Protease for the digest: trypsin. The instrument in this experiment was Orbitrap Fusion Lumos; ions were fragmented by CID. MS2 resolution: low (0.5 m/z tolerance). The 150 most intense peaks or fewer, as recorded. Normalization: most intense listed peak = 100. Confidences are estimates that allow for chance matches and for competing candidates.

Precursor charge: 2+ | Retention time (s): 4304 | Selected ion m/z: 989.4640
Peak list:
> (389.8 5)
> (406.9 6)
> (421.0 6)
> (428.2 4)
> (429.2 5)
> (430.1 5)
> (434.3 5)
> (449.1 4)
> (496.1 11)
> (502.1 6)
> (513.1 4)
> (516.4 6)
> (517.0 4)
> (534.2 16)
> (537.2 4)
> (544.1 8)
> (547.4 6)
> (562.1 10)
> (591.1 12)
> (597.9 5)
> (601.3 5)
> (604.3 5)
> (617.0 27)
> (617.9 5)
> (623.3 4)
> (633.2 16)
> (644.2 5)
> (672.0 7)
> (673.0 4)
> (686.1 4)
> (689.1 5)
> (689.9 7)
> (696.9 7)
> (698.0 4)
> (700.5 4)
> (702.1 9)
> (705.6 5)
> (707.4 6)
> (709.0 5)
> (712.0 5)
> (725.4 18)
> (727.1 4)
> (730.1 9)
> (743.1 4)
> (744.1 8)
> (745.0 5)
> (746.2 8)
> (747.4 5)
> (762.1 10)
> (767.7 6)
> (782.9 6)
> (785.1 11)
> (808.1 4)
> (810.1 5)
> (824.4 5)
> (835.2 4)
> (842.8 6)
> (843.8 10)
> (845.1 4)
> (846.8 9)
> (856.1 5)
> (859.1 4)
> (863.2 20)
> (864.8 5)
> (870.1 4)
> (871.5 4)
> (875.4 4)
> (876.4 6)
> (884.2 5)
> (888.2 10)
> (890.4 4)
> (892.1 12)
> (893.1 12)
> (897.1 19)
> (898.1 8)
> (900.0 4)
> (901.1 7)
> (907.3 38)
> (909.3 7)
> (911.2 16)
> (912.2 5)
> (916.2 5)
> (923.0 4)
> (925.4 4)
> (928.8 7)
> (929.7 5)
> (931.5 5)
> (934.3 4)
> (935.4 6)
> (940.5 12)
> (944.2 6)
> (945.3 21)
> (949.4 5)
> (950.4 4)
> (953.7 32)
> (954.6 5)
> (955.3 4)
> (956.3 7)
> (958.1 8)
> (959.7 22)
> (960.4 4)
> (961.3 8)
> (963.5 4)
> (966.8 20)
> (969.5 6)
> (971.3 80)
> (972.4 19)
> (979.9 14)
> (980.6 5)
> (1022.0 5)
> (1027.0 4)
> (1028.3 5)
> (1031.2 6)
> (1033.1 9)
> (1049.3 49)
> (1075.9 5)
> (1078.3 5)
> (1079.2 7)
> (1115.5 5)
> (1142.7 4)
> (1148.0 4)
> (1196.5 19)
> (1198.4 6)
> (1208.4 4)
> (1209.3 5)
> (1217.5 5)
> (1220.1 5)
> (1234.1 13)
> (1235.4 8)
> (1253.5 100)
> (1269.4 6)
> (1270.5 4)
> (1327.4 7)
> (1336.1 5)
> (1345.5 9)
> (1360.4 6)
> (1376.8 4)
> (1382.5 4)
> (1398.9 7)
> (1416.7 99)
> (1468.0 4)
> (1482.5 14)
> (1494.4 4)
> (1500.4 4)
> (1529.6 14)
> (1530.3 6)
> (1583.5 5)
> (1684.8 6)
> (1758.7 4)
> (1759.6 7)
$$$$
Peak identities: 496.1 (y4), 633.2 (y5 +H), 762.1 (y6 +E), 863.2 (y7 +T), 1049.3 (y9 +GE), 1196.5 (y10 +F), 1253.5 (y11 +G), 1416.7 (y12 +Y), 1529.6 (y13 +I), 846.8 (y14 2+ +Y), 897.1 (y15 2+ +T), 449.1 (b4), 562.1 (b5 +I), 725.4 (b6 +Y), 1345.5 (b12), 1482.5 (b13 +H), 1583.5 (b14 +T), 1235.4 (y11-H2O), 544.1 (b5-H2O), 911.2 (b8-H2O), 1198.4 (b11-H2O), 1327.4 (b12-H2O), 907.3 (b16-H2O 2+), 534.2 (a5), 912.2 (b8-H2O 13C)
Sequence: PSTYIYGFGETEHTTFK (prob. 99%)
Elemental formula: C92H128N20O29
Explained intensity: 37%
Bond coverage: 12 of 16
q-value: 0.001
Taxon: Mus musculus
Peptide ends: one end was not made by the enzyme
Stretches of unproven order: P1-S2, G9-E10, T15-K17